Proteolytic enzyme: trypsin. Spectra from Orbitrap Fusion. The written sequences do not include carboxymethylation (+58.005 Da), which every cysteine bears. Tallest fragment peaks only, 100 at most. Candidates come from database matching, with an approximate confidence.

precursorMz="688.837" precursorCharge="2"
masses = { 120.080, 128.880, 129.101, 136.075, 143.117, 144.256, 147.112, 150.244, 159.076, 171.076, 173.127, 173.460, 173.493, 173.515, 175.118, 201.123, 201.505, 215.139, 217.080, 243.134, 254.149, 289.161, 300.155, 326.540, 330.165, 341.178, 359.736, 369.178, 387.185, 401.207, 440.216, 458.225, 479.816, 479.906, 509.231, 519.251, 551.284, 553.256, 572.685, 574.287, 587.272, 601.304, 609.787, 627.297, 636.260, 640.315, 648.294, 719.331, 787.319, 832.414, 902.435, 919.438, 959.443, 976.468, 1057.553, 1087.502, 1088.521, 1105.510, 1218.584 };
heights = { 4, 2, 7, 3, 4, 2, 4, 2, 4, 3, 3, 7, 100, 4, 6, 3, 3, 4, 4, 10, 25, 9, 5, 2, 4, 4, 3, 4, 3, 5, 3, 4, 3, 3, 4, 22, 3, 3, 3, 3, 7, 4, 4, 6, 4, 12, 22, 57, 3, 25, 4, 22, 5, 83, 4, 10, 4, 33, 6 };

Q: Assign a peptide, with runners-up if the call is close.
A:
#1 ASLEGSLAETENR [99%]

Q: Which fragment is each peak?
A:
| m/z | ion |
|---|---|
| 175.12 | y1+ |
| 289.16 | y2+ |
| 519.25 | y4+ |
| 648.29 | y5+ |
| 719.33 | y6+ |
| 832.41 | y7+ |
| 919.44 | y8+ |
| 976.47 | y9+ |
| 1105.51 | y10+ |
| 553.26 | y10++ |
| 1218.58 | y11+ |
| 159.08 | b2+ |
| 458.23 | b5+ |
| 959.44 | y9-NH3+ |
| 1087.50 | y10-H2O+ |
| 254.15 | b3-H2O+ |
| 440.22 | b5-H2O+ |
| 173.13 | internal SL-CO |
| 201.12 | internal SL |
| 215.14 | internal LE-CO |
| 243.13 | internal LE |
| 300.16 | internal LEG |
| 330.17 | internal SLE |
| 387.19 | internal SLEG |

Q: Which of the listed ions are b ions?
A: b2 and b5.

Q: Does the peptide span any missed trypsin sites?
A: Missed cleavages: none.

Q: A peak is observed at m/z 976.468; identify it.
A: The ion at m/z 976.468 is y9+, corresponding to the last 9 residues (GSLAETENR), charge 1+.